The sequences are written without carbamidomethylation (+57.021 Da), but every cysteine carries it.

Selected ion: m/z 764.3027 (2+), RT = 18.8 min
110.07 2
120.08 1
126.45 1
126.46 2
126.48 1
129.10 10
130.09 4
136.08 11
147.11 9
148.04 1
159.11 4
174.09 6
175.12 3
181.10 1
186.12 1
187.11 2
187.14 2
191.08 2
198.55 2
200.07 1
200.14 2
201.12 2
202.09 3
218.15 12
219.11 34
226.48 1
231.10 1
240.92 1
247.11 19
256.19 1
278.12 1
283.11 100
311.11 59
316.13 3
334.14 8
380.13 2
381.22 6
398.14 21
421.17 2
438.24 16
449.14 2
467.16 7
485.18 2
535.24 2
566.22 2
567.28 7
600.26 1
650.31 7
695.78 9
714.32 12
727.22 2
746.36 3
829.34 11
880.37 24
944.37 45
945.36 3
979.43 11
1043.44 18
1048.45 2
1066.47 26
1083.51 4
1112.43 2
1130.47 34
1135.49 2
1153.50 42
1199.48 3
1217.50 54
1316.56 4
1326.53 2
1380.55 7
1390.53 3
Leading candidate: M[Oxidation]YSSVDDM[Oxidation]EGYAK 0.99
Chemical formula: C63H94N14O26S2
Explained intensity: 84%
Bonds covered: 12 of 12
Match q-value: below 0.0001
Measured neutral mass: 1526.591 Da
Explained peaks: 147.11 y1+ +K, 218.15 y2+ +A, 381.22 y3+ +Y, 438.24 y4+ +G, 567.28 y5+ +E, 714.32 y6+ +M[Oxidation], 829.34 y7+ +D, 944.37 y8+ +D, 1043.44 y9+ +V, 1130.47 y10+ +S, 1217.50 y11+ +S, 1380.55 y12+ +Y, 311.11 b2+ +M[Oxidation]Y, 398.14 b3+ +S, 129.10 y1-H2O+, 130.09 y1-NH3+, 200.14 y2-H2O+, 201.12 y2-NH3+, 650.31 y6-CH4SO+, 880.37 y8-CH4SO+, 979.43 y9-CH4SO+, 1066.47 y10-CH4SO+, 1153.50 y11-CH4SO+, 1199.48 y11-H2O+, 1316.56 y12-CH4SO+, 247.11 b2-CH4SO+, 334.14 b3-CH4SO+, 380.13 b3-H2O+, 421.17 b4-CH4SO+, 467.16 b4-H2O+, 566.22 b5-H2O+, 283.11 a2+, 159.11 internal SV-CO, 187.11 internal SV, 136.08 Y immonium

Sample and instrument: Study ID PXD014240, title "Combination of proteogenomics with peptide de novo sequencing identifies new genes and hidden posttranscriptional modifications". The sample under study is from Sordaria macrospora. The peptides come from proteins digested with trypsin.